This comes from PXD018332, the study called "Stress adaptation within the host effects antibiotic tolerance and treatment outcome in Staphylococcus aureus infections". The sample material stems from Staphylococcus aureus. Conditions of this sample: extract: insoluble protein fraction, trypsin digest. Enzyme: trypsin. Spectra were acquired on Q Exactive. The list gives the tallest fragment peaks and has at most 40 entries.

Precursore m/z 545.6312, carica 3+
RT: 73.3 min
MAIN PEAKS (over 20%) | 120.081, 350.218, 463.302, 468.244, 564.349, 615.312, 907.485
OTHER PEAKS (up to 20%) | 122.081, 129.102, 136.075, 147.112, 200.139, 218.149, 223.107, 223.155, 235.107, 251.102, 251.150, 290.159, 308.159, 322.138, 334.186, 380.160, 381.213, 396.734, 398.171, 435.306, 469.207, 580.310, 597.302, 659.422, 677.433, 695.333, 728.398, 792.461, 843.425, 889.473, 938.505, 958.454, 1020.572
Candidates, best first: {"VLHITIDDIFSYAK": "99%"}
Mods: none
Molecular formula: C77H119N17O22
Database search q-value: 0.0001
Annotation: [(147.112, "y1"), (218.149, "y2"), (381.213, "y3"), (468.244, "y4"), (615.312, "y5"), (308.159, "y5++"), (728.398, "y6"), (843.425, "y7"), (958.454, "y8"), (350.218, "b3"), (463.302, "b4"), (564.349, "b5"), (677.433, "b6"), (792.461, "b7"), (396.734, "b7++"), (907.485, "b8"), (1020.572, "b9"), (129.102, "y1-H2O"), (200.139, "y2-H2O"), (597.302, "y5-H2O"), (659.422, "b6-H2O"), (889.473, "b8-H2O"), (435.306, "a4"), (223.107, "internal SY-CO"), (223.155, "internal LH-CO"), (235.107, "internal FS"), (251.102, "internal SY"), (251.150, "internal LH"), (322.138, "internal SYA"), (380.160, "internal FSY-H2O"), (398.171, "internal FSY"), (469.207, "internal FSYA"), (120.081, "immonium F"), (136.075, "immonium Y")]